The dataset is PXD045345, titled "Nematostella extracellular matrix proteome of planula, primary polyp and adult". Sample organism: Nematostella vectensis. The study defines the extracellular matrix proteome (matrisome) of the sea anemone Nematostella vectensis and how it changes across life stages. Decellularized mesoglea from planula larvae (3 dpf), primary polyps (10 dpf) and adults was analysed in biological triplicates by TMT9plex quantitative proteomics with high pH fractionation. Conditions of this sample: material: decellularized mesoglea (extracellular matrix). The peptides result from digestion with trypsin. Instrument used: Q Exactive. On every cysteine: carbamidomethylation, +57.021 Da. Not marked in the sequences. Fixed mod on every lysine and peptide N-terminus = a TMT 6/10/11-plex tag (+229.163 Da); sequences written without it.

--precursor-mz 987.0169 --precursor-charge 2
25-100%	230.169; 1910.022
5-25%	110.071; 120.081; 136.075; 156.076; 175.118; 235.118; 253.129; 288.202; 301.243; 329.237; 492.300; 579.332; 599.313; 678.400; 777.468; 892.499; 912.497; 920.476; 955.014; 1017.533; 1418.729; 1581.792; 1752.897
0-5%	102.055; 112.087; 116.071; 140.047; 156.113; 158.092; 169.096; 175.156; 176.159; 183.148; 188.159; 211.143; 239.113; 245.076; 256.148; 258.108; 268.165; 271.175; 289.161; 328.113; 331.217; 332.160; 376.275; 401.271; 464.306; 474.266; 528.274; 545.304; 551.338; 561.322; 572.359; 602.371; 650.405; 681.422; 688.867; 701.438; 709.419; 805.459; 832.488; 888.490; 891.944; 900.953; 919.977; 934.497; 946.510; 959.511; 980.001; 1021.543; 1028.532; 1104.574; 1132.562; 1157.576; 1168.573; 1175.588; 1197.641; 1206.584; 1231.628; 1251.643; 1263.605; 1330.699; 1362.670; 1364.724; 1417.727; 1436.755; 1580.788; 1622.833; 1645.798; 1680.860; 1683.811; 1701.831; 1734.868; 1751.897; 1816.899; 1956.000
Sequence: VYSVVDEM(ox)FLAGELR
Reliability: 99%
Not ruled out: none found
Calculated monoisotopic mass: 1972.0179 Da
Precursor mass error: +0.7 ppm
Bonds covered: 12 of 14
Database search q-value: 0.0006
Neutral mass: 1972.019 Da
Order not shown by the fragments: F9-L10, G12-E13
Labelled peaks:
* 102.055 = Imm-E
* 112.087 = Imm-R-NH3
* 120.081 = Imm-F
* 136.075 = Imm-Y
* 158.092 = y1-NH3
* 175.118 = y1
* 230.169 = cleaved tag
* 258.108 = int AGE
* 271.175 = y2-NH3
* 288.202 = y2
* 301.243 = a1
* 329.237 = b1
* 464.306 = a2
* 474.266 = y4
* 492.300 = b2
* 528.274 = y5-NH3
* 545.304 = y5
* 551.338 = a3
* 561.322 = b3-H2O
* 579.332 = b3
* 650.405 = a4
* 678.400 = b4
* 777.468 = b5
* 805.459 = y7
* 888.490 = y8-CH4SO
* 892.499 = b6
* 955.014 = precursor-CH4SO++
* 1017.533 = y9-CH4SO
* 1021.543 = b7
* 1104.574 = b8-CH4SO
* 1132.562 = y10-CH4SO
* 1168.573 = b8
* 1231.628 = y11-CH4SO
* 1251.643 = b9-CH4SO
* 1330.699 = y12-CH4SO
* 1364.724 = b10-CH4SO
* 1417.727 = y13-CH4SO
* 1580.788 = y14-CH4SO